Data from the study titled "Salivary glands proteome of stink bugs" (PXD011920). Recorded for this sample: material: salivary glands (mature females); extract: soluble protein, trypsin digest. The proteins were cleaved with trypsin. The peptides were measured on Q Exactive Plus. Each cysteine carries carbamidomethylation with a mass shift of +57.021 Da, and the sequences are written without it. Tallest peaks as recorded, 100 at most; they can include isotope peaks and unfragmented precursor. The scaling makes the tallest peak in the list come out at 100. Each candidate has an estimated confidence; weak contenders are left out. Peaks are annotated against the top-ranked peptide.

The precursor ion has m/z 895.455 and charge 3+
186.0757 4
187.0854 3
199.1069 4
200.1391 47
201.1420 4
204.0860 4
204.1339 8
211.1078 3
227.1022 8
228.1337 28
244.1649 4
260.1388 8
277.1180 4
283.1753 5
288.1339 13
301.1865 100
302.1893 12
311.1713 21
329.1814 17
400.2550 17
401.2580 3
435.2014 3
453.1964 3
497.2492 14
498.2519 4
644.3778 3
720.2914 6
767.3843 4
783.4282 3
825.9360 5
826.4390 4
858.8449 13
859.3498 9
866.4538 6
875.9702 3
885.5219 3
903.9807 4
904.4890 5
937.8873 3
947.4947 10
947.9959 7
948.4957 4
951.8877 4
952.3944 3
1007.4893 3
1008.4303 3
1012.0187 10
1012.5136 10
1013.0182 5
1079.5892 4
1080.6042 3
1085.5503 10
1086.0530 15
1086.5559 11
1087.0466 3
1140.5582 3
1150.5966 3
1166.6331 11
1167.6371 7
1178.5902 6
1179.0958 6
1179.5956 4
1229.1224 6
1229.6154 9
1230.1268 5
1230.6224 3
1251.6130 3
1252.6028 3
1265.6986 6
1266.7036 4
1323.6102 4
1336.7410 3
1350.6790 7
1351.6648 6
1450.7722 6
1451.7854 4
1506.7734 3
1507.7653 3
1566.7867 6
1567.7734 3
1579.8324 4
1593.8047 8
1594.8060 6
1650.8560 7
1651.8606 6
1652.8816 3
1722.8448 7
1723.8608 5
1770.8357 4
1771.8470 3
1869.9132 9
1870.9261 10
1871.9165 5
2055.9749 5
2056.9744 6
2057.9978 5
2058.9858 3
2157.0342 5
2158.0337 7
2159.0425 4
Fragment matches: y(2) +GK = 204.1339 | y(3) +P = 301.1865 | y(4) +V = 400.2550 | y(6) +MI = 644.3778 | y(8) +IQ = 885.5219 | y(10) +GH = 1079.5892 | y(11) +S = 1166.6331 | y(12) +V = 1265.6986 | y(13) +A = 1336.7410 | y(14) +N = 1450.7722 | y(15) +E = 1579.8324 | y(16) +A = 1650.8560 | y(16)²⁺ = 825.9360 | y(18)²⁺ +GV = 903.9807 | y(19)²⁺ +S = 947.4947 | y(20)²⁺ +E = 1012.0187 | y(21)²⁺ +F = 1085.5503 | y(22)²⁺ +W = 1178.5902 | y(23)²⁺ +T = 1229.1224 | b(2) +NI = 228.1337 | b(3) +T = 329.1814 | y(3)-H2O = 283.1753 | y(17)-H2O²⁺ = 866.4538 | b(2)-NH3 = 211.1078 | b(3)-H2O = 311.1713 | b(4)-H2O = 497.2492 | a(2) = 200.1391 | int. TW-CO = 260.1388 | int. FE = 277.1180 | int. TW = 288.1339 | int. TWF = 435.2014 | a(2) iso1 = 201.1420 | y(3) iso1 = 302.1893 | y(4) iso1 = 401.2580 | b(4)-H2O iso1 = 498.2519 | y(16)²⁺ iso1 = 826.4390 | y(18)²⁺ iso1 = 904.4890 | y(19)²⁺ iso1 = 947.9959 | y(19)²⁺ iso2 = 948.4957 | y(20)²⁺ iso1 = 1012.5136 | y(20)²⁺ iso2 = 1013.0182 | y(21)²⁺ iso1 = 1086.0530 | y(21)²⁺ iso2 = 1086.5559 | y(11) iso1 = 1167.6371 | y(22)²⁺ iso1 = 1179.0958 | y(22)²⁺ iso2 = 1179.5956 | y(23)²⁺ iso1 = 1229.6154 | y(23)²⁺ iso2 = 1230.1268 | y(23)²⁺ iso3 = 1230.6224 | y(12) iso1 = 1266.7036 | y(14) iso1 = 1451.7854 | y(16) iso1 = 1651.8606
Proposed peptide: NITWFESGVAENAVSGHIQMIVPGK (0.99)
Calculated mass: 2683.3428 Da; Matched intensity: 70%; Bonds covered: 18 of 24; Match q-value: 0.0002; Neutral mass: 2683.343 Da; Stretches of unproven order: N1-I2, G8-V9, G16-H17, I18-Q19, M20-I21, G24-K25